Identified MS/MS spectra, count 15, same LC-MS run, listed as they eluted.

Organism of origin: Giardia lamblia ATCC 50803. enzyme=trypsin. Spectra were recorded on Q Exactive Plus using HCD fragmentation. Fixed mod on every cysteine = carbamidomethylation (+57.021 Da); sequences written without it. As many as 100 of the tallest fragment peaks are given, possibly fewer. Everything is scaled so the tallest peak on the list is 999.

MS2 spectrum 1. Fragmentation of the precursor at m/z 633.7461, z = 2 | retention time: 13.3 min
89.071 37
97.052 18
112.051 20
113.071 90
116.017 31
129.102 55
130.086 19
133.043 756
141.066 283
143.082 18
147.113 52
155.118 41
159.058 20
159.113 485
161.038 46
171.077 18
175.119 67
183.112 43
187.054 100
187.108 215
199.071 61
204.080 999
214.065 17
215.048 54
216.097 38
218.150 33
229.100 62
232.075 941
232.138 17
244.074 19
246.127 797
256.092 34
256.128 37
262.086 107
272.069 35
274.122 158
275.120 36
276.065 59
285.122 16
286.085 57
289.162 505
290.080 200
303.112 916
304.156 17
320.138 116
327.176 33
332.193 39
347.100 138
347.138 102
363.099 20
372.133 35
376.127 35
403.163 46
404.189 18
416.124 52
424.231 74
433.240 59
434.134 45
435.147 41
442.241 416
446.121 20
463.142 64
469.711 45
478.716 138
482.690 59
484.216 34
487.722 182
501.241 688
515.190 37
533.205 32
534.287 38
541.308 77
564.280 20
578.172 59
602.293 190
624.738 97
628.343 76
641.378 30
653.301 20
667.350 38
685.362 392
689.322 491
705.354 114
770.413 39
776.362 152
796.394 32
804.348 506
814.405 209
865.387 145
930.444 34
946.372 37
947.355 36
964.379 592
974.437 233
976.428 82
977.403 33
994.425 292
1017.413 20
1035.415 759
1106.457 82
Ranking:
* CAACDSTPDGGR 99%
Ions assigned:
133.043: a1
143.082: int AA
175.119: y1
204.080: a2
214.065: b2-H2O
232.075: b2
232.138: y2
275.120: a3
276.065: int CD
289.162: y3
303.112: b3
347.100: int ACD
363.099: int CDS
404.189: y4
434.134: int ACDS
435.147: a4
463.142: b4
482.690: y9^2
484.216: y5-NH3
501.241: y5
578.172: b5
602.293: y6
624.738: p-H2O^2
689.322: y7
804.348: y8
946.372: y9-H2O
947.355: y9-NH3
964.379: y9
1017.413: y10-H2O
1035.415: y10
1106.457: y11

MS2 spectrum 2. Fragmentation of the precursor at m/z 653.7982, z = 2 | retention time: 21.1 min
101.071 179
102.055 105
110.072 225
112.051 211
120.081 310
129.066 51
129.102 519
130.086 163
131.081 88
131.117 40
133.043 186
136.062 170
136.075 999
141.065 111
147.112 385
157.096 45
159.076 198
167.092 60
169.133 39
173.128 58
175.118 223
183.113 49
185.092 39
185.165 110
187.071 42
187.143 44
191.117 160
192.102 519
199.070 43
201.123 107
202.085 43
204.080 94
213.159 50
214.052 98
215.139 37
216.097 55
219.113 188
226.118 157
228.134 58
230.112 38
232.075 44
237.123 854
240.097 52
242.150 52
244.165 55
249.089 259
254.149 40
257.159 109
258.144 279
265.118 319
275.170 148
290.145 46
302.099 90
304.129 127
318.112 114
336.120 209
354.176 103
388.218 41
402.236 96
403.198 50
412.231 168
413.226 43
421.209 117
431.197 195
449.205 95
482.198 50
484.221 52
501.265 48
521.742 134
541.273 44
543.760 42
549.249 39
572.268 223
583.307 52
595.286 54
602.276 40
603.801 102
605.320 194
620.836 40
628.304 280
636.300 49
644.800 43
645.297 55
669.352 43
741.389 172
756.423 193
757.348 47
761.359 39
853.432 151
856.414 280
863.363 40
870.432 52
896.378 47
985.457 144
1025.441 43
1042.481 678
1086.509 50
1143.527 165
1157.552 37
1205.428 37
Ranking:
* YTGEDLSEHQK 99%
Ions assigned:
101.071: imm. Q
102.055: imm. E
110.072: imm. H
129.102: y1-H2O
130.086: y1-NH3
131.081: int TG-CO
136.075: imm. Y
141.065: int TG-H2O
147.112: y1
159.076: int TG
173.128: int LS-CO
183.113: int LS-H2O
187.071: int GE
201.123: int LS
237.123: a2
257.159: y2-H2O
258.144: y2-NH3
265.118: b2
275.170: y2
302.099: int GED
304.129: b3-H2O
412.231: y3
482.198: int SEHQ
521.742: y9^2
541.273: y4
572.268: y10^2
628.304: y5
644.800: p-H2O^2
645.297: p-H2O^2 13C
741.389: y6
856.414: y7
985.457: y8
1042.481: y9
1143.527: y10

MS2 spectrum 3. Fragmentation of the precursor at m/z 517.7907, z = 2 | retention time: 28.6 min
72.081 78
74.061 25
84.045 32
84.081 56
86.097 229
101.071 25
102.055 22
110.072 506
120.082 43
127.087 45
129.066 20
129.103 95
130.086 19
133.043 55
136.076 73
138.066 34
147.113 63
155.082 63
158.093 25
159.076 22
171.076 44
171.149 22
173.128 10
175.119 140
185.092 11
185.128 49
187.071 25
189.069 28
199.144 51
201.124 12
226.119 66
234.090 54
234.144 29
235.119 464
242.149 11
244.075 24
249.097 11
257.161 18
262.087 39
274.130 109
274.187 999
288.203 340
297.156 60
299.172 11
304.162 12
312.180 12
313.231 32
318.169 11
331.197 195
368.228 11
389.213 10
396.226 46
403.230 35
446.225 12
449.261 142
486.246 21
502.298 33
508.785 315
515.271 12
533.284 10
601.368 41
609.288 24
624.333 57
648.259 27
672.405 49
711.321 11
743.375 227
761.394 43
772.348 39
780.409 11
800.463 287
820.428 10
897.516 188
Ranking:
* HPGAAVIDVR 99%
Ions assigned:
72.081: imm. V
86.097: imm. L/I
101.071: int GA-CO
110.072: imm. H
127.087: int PG-CO
129.066: int GA
155.082: int PG
158.093: y1-NH3
175.119: y1
226.119: int PGA
235.119: b2
242.149: int AAV
257.161: y2-NH3
274.130: b3-H2O
274.187: y2
297.156: int PGAA
299.172: int GAAV
389.213: y3
396.226: int PGAAV
449.261: y9^2
502.298: y4
508.785: p-H2O^2
515.271: b6-H2O
533.284: b6
601.368: y5
672.405: y6
761.394: b8
800.463: y8
897.516: y9

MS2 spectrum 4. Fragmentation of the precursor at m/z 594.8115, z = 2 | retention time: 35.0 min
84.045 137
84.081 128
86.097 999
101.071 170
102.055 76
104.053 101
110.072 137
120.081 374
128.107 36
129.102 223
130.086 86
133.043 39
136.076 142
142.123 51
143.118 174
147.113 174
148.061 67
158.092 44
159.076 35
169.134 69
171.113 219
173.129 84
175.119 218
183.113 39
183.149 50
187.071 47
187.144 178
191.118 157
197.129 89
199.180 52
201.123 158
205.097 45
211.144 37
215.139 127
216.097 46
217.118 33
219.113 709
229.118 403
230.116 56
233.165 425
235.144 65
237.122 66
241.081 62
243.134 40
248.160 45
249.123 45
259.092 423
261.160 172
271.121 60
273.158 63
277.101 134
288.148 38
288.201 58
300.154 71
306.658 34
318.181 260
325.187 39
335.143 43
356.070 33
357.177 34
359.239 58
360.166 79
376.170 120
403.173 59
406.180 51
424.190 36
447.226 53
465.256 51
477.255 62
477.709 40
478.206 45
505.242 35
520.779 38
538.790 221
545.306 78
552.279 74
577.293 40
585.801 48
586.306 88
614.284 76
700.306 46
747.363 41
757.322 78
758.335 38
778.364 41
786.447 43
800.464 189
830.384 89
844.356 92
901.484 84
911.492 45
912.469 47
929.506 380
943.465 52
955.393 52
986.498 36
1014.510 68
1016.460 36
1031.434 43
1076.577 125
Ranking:
* MRDQIGELAR 99%
Ions assigned:
84.045: imm. E-H2O
86.097: imm. L/I
101.071: imm. Q
102.055: imm. E
104.053: imm. M
158.092: y1-NH3
175.119: y1
271.121: b2-NH3
273.158: y5^2
288.148: b2
359.239: y3
403.173: b3
520.779: y9-NH3^2
545.306: y5
585.801: p-H2O^2
586.306: p-NH3^2
786.447: y7
830.384: b7
901.484: y8
943.465: b8
1014.510: b9
Likely co-fragmented peptide: IFEGERPLTK (2+, m/z 595.33): y1 147.113, y2 248.160, b2 261.160, b4 447.226, y7 800.464, y8 929.506, y9 1076.577

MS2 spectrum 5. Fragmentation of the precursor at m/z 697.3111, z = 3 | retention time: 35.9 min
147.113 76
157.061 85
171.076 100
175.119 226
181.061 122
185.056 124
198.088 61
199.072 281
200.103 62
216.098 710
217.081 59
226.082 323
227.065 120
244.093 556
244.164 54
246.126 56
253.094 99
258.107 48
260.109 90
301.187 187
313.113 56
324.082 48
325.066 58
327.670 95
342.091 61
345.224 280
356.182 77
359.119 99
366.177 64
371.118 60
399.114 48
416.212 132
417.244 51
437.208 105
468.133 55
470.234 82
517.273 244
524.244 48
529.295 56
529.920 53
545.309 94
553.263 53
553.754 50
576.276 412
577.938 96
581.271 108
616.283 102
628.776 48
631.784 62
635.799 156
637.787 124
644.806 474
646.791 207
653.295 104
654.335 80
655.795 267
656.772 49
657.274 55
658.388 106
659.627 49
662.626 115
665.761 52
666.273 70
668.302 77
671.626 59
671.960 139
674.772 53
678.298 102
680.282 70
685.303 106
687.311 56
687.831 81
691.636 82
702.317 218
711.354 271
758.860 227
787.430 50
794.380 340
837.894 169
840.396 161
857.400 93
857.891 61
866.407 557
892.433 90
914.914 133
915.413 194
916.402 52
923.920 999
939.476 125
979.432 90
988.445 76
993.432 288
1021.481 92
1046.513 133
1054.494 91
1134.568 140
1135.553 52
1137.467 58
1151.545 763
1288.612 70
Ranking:
* NEDGSALDHPDVEGHGDAVR 99%
Ions assigned:
175.119: y1
216.098: a2
226.082: b2-H2O
227.065: b2-NH3
244.093: b2
253.094: int DH
327.670: y6^2
342.091: b3-NH3
345.224: y3
356.182: y7^2
359.119: b3
366.177: int LDH
399.114: b4-NH3
470.234: y9^2
517.273: y5
576.276: y11^2
577.938: y17^3
616.283: y18^3
635.799: y12-H2O^2
644.806: y12^2
654.335: y6
691.636: p-NH3^3
702.317: y13^2
711.354: y7
758.860: y14^2
794.380: y15^2
837.894: y16^2
840.396: y8
857.400: y17-H2O^2
857.891: y17-NH3^2
866.407: y17^2
914.914: y18-H2O^2
915.413: y18-NH3^2
923.920: y18^2
979.432: y19-H2O^2
988.445: y19^2
1054.494: y10
1151.545: y11
1288.612: y12

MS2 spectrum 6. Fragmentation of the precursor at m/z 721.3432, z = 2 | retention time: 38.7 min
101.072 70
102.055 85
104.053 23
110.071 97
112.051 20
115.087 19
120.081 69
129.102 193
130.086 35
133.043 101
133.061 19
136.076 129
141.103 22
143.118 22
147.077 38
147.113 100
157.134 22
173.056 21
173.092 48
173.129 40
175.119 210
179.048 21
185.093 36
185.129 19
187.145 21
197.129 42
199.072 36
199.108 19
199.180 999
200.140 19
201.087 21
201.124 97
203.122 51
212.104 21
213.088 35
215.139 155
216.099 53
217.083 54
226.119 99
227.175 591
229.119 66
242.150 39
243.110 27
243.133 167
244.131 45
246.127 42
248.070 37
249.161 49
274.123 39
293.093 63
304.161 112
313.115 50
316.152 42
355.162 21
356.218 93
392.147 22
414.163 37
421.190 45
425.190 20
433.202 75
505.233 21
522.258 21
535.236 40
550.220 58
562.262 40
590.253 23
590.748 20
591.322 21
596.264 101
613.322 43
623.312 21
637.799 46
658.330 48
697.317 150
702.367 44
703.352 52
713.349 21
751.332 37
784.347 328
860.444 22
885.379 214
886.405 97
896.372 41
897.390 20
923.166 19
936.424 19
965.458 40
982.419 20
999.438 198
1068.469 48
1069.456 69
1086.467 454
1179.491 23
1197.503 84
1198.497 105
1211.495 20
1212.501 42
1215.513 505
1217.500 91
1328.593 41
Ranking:
* LLESNTSTYEER 99%
Ions assigned:
102.055: imm. E
136.076: imm. Y
175.119: y1
199.072: int ES-H2O
199.180: a2
215.139: int LE-CO
216.099: int NT
217.083: int ES
227.175: b2
243.133: int LE
304.161: y2
356.218: b3
433.202: y3
596.264: y4
697.317: y5
784.347: y6
982.419: y8-NH3
999.438: y8
1068.469: y9-H2O
1086.467: y9
1197.503: y10-H2O
1198.497: y10-NH3
1215.513: y10
1328.593: y11

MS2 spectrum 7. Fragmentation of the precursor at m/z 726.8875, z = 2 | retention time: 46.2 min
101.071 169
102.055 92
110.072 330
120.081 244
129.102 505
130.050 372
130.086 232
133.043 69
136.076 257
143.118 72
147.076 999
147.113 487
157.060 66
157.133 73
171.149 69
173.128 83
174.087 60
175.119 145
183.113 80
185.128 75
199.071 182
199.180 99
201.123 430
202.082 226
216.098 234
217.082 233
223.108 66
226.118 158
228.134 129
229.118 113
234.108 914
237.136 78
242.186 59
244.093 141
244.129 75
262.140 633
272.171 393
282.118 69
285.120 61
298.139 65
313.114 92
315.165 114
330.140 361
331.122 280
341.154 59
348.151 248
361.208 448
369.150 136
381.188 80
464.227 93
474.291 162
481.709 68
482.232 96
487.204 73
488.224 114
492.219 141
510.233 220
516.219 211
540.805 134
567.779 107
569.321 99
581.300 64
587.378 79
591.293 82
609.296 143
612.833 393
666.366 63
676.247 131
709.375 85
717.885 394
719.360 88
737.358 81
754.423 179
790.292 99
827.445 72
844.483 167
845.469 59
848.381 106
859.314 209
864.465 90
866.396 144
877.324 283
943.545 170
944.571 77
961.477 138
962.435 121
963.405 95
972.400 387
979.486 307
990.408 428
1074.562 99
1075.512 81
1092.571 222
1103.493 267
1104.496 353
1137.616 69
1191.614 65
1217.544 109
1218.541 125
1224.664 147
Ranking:
* EVSGHVQELIVDK 99%
Ions assigned:
101.071: imm. Q
102.055: a1
110.072: imm. H
129.102: y1-H2O
130.086: y1-NH3
147.113: y1
201.123: a2
229.118: b2
244.129: y2-H2O
262.140: y2
282.118: int SGH
298.139: b3-H2O
361.208: y3
381.188: int VSGH
474.291: y4
482.232: a5
492.219: b5-H2O
510.233: b5
540.805: y9^2
569.321: y10^2
581.300: a6
587.378: y5
591.293: b6-H2O
609.296: b6
612.833: y11^2
717.885: p-H2O^2
737.358: b7
827.445: y7-NH3
844.483: y7
848.381: b8-H2O
866.396: b8
943.545: y8
961.477: b9-H2O
979.486: b9
1074.562: b10-H2O
1092.571: b10
1137.616: y10
1224.664: y11

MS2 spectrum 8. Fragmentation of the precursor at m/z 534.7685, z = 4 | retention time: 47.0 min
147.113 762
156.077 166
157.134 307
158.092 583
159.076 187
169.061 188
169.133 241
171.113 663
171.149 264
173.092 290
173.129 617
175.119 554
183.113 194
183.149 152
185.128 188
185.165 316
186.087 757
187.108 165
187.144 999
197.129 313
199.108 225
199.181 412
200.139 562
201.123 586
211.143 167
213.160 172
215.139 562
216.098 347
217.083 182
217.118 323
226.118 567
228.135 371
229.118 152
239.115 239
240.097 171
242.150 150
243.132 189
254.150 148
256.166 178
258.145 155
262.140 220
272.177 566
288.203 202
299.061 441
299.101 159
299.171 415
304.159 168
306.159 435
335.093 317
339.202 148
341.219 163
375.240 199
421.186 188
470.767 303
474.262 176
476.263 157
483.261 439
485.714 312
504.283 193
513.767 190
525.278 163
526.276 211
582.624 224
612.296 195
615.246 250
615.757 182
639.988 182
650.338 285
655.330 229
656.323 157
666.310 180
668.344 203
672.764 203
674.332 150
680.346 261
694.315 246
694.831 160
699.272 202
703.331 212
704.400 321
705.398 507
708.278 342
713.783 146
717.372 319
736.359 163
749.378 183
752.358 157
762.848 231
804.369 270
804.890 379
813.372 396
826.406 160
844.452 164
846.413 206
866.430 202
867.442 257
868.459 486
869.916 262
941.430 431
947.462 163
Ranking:
* VANLITHTSDHTELENVDK 90%
Ions assigned:
147.113: y1
171.113: b2
262.140: y2
694.315: y12^2
717.372: y6
762.848: y13^2
804.369: y14-H2O^2
813.372: y14^2
846.413: y7
869.916: y15^2
947.462: y8

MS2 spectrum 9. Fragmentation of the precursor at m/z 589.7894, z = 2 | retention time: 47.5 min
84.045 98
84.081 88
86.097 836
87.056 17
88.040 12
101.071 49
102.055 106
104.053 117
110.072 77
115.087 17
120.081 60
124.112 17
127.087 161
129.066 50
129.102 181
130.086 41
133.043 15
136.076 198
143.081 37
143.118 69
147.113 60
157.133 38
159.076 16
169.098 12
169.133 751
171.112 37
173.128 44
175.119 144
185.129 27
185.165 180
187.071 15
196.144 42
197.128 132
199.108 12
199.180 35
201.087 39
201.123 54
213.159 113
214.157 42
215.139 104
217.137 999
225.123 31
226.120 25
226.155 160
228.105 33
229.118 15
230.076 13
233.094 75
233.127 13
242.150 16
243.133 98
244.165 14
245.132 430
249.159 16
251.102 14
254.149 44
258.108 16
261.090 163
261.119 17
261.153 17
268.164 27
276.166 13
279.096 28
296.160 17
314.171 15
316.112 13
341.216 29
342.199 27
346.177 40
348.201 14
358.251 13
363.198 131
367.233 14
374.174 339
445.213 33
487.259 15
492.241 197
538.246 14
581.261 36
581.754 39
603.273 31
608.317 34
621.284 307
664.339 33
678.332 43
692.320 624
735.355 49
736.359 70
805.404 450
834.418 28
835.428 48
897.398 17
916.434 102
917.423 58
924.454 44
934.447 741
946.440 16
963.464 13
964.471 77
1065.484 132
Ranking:
* LMELAEESTR 99%
Ions assigned:
84.045: imm. E-H2O
86.097: imm. L/I
102.055: imm. E
104.053: imm. M
157.133: int LA-CO
175.119: y1
185.129: int LA
201.087: int AE
215.139: int EL-CO
217.137: a2
225.123: int EL-H2O
233.094: int ME-CO
243.133: int EL
245.132: b2
261.090: int ME
276.166: y2
296.160: int ELA-H2O
314.171: int ELA
346.177: a3
363.198: y3
374.174: b3
445.213: int MELA
487.259: b4
492.241: y4
603.273: y5-H2O
621.284: y5
692.320: y6
805.404: y7
916.434: y8-H2O
917.423: y8-NH3
934.447: y8
1065.484: y9

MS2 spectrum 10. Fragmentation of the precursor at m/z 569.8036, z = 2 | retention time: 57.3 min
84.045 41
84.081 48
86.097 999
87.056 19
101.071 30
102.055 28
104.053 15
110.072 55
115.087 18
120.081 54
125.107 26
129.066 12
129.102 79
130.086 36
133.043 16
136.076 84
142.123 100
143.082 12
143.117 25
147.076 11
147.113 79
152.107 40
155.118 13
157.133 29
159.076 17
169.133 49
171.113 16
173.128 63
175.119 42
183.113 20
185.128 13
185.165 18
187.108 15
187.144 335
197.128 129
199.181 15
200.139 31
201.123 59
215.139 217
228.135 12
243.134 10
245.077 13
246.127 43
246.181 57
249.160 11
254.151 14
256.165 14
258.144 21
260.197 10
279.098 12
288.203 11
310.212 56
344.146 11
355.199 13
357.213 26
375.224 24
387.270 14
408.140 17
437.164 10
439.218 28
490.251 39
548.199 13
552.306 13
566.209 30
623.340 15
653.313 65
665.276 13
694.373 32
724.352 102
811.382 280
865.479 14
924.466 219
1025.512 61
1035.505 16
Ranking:
* LTLSAYDEVK 99%
Ions assigned:
84.045: imm. E-H2O
84.081: imm. K-NH3
86.097: imm. L/I
102.055: imm. E
129.102: y1-H2O
130.086: y1-NH3
136.076: imm. Y
147.113: y1
159.076: int SA
173.128: int LS-CO
183.113: int LS-H2O
187.144: a2
197.128: b2-H2O
201.123: int LS
215.139: b2
245.077: int DE
246.181: y2
279.098: int YD
310.212: b3-H2O
344.146: int DEV
357.213: y3-H2O
375.224: y3
408.140: int YDE
437.164: int SAYD
490.251: y4
653.313: y5
724.352: y6
811.382: y7
924.466: y8
1025.512: y9

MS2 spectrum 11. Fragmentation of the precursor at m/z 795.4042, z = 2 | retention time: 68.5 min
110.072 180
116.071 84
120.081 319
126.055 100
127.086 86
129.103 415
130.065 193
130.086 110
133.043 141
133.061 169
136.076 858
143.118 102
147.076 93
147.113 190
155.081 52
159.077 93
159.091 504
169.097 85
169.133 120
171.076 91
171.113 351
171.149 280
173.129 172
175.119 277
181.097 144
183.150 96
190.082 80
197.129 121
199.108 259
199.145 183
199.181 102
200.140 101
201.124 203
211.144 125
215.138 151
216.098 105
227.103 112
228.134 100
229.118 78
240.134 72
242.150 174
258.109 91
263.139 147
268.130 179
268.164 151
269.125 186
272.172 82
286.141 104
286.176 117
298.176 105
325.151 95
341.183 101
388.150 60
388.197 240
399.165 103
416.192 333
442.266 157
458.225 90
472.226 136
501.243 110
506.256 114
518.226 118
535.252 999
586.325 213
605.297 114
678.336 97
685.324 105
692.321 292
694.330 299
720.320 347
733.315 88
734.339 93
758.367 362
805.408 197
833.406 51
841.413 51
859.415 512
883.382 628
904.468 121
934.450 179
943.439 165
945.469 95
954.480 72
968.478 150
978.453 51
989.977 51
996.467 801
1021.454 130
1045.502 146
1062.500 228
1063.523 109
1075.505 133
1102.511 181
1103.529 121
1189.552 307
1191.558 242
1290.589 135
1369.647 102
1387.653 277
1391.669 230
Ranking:
* VVSLEQELGETTER 90%
Ions assigned:
171.149: a2
175.119: y1
199.145: b2
268.164: b3-H2O
286.176: b3
506.256: y4
692.321: y6
805.408: y7
934.450: y8
1062.500: y9
1191.558: y10
1391.669: y12

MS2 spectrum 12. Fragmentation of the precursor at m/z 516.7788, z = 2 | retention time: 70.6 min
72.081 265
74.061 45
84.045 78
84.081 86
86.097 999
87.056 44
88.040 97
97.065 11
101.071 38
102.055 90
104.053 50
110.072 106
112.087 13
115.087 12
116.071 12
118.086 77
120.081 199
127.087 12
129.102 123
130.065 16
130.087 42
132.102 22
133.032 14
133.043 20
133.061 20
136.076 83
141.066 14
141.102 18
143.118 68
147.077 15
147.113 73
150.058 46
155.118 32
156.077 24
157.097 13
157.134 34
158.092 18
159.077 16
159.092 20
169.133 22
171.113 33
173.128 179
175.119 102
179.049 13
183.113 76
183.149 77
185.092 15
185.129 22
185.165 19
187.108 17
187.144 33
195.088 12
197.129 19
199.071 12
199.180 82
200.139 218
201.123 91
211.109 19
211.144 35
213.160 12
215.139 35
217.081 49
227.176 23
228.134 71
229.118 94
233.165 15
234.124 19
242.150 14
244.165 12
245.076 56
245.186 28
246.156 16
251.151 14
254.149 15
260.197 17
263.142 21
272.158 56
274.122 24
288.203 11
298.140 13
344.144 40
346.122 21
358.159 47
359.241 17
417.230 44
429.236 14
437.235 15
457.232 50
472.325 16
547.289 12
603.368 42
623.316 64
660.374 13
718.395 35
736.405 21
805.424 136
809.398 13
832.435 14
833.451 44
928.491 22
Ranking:
* NLSDMLIAR 99%
Ions assigned:
86.097: imm. L/I
87.056: a1
88.040: imm. D
104.053: imm. M
112.087: imm. R-NH3
158.092: y1-NH3
175.119: y1
200.139: a2
211.109: b2-NH3
228.134: b2
246.156: y2
298.140: b3-NH3
359.241: y3
472.325: y4
603.368: y5
718.395: y6
805.424: y7

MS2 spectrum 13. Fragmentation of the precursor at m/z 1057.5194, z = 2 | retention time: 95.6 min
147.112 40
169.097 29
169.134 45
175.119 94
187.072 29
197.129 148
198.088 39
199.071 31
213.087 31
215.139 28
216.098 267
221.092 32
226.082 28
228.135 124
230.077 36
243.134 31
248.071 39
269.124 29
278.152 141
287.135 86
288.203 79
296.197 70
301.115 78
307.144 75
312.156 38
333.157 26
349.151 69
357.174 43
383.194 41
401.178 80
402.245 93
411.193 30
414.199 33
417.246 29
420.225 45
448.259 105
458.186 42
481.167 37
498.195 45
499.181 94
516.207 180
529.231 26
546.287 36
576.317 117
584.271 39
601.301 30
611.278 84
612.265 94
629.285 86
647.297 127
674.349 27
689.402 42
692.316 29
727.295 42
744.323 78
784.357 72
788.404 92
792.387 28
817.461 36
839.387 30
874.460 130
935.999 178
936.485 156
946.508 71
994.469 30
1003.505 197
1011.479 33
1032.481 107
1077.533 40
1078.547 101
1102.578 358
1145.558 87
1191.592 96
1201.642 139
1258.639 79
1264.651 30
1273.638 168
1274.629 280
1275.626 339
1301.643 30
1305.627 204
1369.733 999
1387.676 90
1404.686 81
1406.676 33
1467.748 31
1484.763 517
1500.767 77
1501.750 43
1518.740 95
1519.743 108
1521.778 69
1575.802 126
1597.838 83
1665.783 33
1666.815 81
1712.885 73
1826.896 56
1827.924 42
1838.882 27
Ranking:
* NTANDIDPAVVESLQEELR as its M+1 isotope 90%
Ions assigned:
169.097: int PA
175.119: y1
198.088: b2-H2O
199.071: b2-NH3
213.087: int DP
215.139: int EL-CO
216.098: b2
230.077: int ND
243.134: int EL
269.124: b3-H2O
287.135: b3
288.203: y2
301.115: int AND
383.194: int DPAV
401.178: b4
414.199: int ANDI
417.246: y3
458.186: int NDID
498.195: b5-H2O
499.181: b5-NH3
516.207: b5
546.287: y4
611.278: b6-H2O
612.265: b6-NH3
629.285: b6
674.349: y5
727.295: b7-NH3
744.323: b7
874.460: y7
1003.505: y8
1011.479: b10
1102.578: y9
1201.642: y10
1369.733: y12
1467.748: y13-NH3
1484.763: y13
1597.838: y14
1712.885: y15
1826.896: y16

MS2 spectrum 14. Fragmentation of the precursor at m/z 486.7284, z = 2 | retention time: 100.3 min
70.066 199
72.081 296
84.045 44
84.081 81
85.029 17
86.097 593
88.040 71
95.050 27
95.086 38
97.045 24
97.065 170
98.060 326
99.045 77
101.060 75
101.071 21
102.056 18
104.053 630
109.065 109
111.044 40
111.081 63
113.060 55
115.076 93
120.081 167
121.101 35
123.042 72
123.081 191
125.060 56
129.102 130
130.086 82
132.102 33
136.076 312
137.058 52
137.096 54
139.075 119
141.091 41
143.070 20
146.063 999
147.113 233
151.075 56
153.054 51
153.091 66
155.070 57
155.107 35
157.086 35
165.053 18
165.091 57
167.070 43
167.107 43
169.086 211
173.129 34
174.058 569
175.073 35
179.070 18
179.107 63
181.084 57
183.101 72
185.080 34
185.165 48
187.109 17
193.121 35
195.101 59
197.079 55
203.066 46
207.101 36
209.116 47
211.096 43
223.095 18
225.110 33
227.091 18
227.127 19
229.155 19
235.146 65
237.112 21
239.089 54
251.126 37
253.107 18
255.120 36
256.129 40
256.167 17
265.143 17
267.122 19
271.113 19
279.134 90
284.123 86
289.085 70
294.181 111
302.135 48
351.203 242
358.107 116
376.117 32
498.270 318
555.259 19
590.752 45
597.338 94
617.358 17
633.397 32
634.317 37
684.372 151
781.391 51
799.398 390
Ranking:
* (+42.01)-MDSVFGFK 99%
Ions assigned:
72.081: imm. V
84.081: imm. K-NH3
88.040: imm. D
104.053: imm. M
120.081: imm. F
129.102: y1-H2O
130.086: y1-NH3
146.063: a1
147.113: y1
174.058: b1
175.073: int DS-CO
187.109: int SV
203.066: int DS
284.123: int DSV-H2O
289.085: b2
294.181: y2
302.135: int DSV
351.203: y3
358.107: b3-H2O
376.117: b3
498.270: y4
597.338: y5
684.372: y6
781.391: y7-H2O
799.398: y7

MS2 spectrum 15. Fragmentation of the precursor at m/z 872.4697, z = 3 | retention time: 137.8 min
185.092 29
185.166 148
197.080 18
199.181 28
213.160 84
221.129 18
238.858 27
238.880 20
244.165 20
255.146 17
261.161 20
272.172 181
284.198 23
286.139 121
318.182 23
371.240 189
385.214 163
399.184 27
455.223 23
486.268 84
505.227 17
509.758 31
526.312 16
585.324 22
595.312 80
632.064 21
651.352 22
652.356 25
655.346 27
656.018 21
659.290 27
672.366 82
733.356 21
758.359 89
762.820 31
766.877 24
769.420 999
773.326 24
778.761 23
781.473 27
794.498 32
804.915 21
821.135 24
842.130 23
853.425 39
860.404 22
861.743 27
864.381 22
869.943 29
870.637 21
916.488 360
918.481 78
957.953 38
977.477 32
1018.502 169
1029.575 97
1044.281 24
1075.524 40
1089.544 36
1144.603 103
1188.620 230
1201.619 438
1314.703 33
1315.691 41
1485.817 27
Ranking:
* IVAEDTEIFLGLIGDLFPSVDVPR 99%
Ions assigned:
185.092: int PS
185.166: a2
213.160: b2
255.146: y2-NH3
261.161: int IF
272.172: y2
284.198: b3
286.139: int IGD
318.182: int FLG
371.240: y3
385.214: y7^2
399.184: int PSVD
486.268: y4
595.312: int PSVDVP
655.346: y6-NH3
672.366: y6
758.359: b7
769.420: y7
853.425: b8-H2O
916.488: y8
1018.502: b9
1029.575: y9
1144.603: y10
1188.620: b11
1201.619: y11
1314.703: y12